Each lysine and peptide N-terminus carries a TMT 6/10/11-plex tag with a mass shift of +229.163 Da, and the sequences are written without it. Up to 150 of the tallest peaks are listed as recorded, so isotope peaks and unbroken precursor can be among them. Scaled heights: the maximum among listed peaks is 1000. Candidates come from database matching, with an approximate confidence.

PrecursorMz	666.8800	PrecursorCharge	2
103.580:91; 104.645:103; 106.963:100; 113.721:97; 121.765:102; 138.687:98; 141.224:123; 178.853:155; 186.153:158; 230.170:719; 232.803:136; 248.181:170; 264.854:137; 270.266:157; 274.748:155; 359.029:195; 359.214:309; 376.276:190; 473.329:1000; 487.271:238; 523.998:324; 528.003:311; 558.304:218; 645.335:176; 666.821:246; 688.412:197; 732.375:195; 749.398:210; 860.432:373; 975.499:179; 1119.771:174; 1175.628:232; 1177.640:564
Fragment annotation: 376.276 [y1 +K], 473.329 [y2 +P], 688.412 [y4 +SQ], 359.214 [b1 +E], 487.271 [b2 +Q], 558.304 [b3 +A], 645.335 [b4 +S], 732.375 [b5 +S], 860.432 [b6 +Q], 230.170 [intact tag]
Putative peptide: EQASSQPK (prob. 99%)
PTMs: only the fixed ones
Theoretical neutral mass: 1331.7451 Da
Intensity explained: 46%
Cleavages seen: 7 of 7
Protein: Anamorsin (CIAPIN1, A0A8C0M6X1)
Position in protein: 267-274
Measured neutral mass: 1331.745 Da

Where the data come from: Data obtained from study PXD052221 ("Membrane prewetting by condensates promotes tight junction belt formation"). Derived from Canis lupus familiaris. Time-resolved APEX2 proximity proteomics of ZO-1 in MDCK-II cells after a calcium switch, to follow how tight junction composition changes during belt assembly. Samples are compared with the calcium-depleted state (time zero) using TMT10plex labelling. Sample conditions: strain: MDCK-II. Protein digestion was performed with trypsin. The instrument used was Orbitrap Fusion Lumos.